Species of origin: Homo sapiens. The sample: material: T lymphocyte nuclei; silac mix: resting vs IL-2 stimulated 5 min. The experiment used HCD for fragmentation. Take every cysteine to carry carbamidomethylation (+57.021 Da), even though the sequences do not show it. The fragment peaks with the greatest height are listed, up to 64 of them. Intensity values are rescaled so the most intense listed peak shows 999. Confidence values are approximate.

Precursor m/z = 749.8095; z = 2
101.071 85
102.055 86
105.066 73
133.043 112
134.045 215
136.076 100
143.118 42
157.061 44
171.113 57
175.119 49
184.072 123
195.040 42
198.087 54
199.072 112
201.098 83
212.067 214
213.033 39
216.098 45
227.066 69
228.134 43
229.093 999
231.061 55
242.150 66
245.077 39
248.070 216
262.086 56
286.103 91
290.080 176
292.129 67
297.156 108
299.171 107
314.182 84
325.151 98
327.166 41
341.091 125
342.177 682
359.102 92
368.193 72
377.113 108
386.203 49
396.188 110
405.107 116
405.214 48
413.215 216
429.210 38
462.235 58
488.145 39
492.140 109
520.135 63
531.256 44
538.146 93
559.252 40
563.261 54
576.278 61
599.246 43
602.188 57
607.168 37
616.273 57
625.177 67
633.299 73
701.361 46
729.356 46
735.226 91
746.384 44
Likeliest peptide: NNIAYGLQSCEDD
Confidence: 0.99
Formula: C60H91N17O26S
Monoisotopic mass: 1497.6042 Da
Mass error: +0.2 ppm
Intensity explained: 81%
Source protein: Antigen peptide transporter 2 (TAP2, Q03519)
Protein positions: 562-574
Taxon: Homo sapiens
Precursor neutral mass: 1497.604 Da
Peak labels:
101.07 imm. Q
102.06 imm. E
133.04 imm. C(cam)
134.05 y1
136.08 imm. Y
143.12 internal-GL-CO
171.11 internal-GL
198.09 internal-QS-H2O
201.10 a2
212.07 b2-NH3
216.10 internal-QS
227.07 internal-ED-H2O
228.13 internal-NI
229.09 b2
231.06 y2-H2O
242.15 internal-LQ
245.08 internal-ED
248.07 internal-SC
262.09 internal-CE-CO
290.08 internal-CE
292.13 internal-AYG
299.17 internal-NIA
314.18 a3
325.15 b3-NH3
342.18 b3
359.10 internal-SCE-H2O
377.11 internal-SCE
386.20 internal-GLQS
396.19 b4-NH3
405.11 internal-CED
405.21 internal-IAYG
413.22 b4
462.24 internal-NIAY
492.14 internal-SCED
520.14 y4-H2O
538.15 y4
559.25 b5-NH3
576.28 b5
607.17 y5-H2O
616.27 b6-NH3
625.18 y5
633.30 b6
729.36 b7-NH3
735.23 y6-H2O
746.38 b7